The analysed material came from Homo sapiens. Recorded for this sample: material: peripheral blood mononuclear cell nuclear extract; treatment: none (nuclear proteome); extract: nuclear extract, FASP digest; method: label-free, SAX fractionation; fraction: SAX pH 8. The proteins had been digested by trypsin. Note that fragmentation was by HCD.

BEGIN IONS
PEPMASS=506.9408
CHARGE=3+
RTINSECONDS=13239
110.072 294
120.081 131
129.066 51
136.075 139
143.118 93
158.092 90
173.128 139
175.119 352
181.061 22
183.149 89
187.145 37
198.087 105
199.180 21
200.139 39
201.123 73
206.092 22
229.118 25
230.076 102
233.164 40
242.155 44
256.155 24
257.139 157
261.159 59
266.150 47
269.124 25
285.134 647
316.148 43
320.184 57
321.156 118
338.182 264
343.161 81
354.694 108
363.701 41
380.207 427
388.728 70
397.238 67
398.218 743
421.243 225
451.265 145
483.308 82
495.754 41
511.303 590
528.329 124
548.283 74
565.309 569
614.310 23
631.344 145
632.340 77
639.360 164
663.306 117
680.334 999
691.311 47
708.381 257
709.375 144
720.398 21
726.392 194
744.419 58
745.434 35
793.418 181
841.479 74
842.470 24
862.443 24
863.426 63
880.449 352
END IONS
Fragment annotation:
175.119	y(1)
338.182	y(2)
451.265	y(3)
565.309	y(4)
680.334	y(5)
793.418	y(6)
880.449	y(7)
285.134	b(2)
398.218	b(3)
511.303	b(4)
256.155	b(4)²⁺
639.360	b(5)
320.184	b(5)²⁺
726.392	b(6)
363.701	b(6)²⁺
158.092	y(1)-NH3
321.156	y(2)-NH3
548.283	y(4)-NH3
663.306	y(5)-NH3
862.443	y(7)-H2O
863.426	y(7)-NH3
495.754	y(8)-H2O²⁺
380.207	b(3)-H2O
708.381	b(6)-H2O
354.694	b(6)-H2O²⁺
257.139	a(2)
483.308	a(4)
173.128	int SL-CO
201.123	int SL
229.118	int LD
230.076	int DN
233.164	int FI-CO
261.159	int FI
316.148	int SLD
343.161	int LDN
110.072	immonium H
120.081	immonium F
136.075	immonium Y
Possible sequences:
1. HFIIQSLDNLYR, probability 0.99
Mods: none; Calculated mass: 1517.7991 Da; Mass error: +1.0 ppm; Measured neutral mass: 1517.801 Da; Stretches of unproven order: H1-F2